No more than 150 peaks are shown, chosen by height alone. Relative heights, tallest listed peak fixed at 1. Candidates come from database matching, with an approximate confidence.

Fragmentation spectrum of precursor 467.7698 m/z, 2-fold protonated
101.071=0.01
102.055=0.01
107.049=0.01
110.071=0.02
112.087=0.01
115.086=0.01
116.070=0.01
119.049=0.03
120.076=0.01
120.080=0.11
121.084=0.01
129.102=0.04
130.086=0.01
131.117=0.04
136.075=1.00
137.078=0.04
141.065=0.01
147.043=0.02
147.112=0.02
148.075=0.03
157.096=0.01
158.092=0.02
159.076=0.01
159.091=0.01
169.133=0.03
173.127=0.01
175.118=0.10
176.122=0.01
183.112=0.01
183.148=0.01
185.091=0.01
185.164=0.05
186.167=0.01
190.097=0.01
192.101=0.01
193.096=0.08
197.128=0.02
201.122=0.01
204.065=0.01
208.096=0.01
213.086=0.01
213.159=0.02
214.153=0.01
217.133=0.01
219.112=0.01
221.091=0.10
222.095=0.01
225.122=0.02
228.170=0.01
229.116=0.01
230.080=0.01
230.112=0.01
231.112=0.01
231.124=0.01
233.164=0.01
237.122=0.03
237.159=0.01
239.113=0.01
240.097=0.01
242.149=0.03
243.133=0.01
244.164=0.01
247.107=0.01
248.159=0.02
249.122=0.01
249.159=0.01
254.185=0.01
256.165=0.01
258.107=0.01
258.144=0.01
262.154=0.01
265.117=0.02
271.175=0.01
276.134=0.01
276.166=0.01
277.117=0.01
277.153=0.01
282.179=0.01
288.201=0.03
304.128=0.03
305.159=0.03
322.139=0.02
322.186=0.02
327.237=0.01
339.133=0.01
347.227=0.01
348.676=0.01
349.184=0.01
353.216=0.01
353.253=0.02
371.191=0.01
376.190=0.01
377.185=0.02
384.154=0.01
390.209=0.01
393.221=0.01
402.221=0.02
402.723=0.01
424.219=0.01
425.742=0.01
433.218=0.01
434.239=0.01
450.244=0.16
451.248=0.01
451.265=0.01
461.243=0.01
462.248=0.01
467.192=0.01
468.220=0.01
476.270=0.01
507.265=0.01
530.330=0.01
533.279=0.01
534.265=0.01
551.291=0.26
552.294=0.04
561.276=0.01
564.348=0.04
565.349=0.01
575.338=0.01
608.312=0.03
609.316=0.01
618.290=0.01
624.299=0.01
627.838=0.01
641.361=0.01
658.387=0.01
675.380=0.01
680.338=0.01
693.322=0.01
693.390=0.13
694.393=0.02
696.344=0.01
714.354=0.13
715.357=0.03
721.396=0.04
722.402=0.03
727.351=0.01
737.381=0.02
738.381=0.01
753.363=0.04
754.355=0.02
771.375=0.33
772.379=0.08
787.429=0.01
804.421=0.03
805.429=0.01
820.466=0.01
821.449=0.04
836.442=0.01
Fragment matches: 175.118 is y1 +R, 288.201 is y2 +I, 451.265 is y3 +Y, 564.348 is y4 +L, 693.390 is y5 +E, 821.449 is y6 +Q, 242.149 is b2 +IQ, 371.191 is b3 +E, 158.092 is y1-NH3, 271.175 is y2-NH3, 434.239 is y3-NH3, 675.380 is y5-H2O, 804.421 is y6-NH3, 402.221 is y6-H2O(2+), 225.122 is b2-NH3, 214.153 is a2, 230.112 is int. QE-CO, 240.097 is int. QE-H2O, 243.133 is int. EL, 249.159 is int. LY-CO, 258.107 is int. QE, 277.153 is int. LY, 101.071 is imm. Q, 102.055 is imm. E, 112.087 is imm. R-NH3, 136.075 is imm. Y, 137.078 is imm. Y isotope, 176.122 is y1 isotope, 402.723 is y6-H2O(2+) isotope, 565.349 is y4 isotope, 694.393 is y5 isotope, 805.429 is y6-NH3 isotope
Peptide call: IQELYIR, probability 50% or LQELYLR, probability 50%
Observed mass: 933.525 Da

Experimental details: Protein cleavage by trypsin. Instrument = Q Exactive HF-X.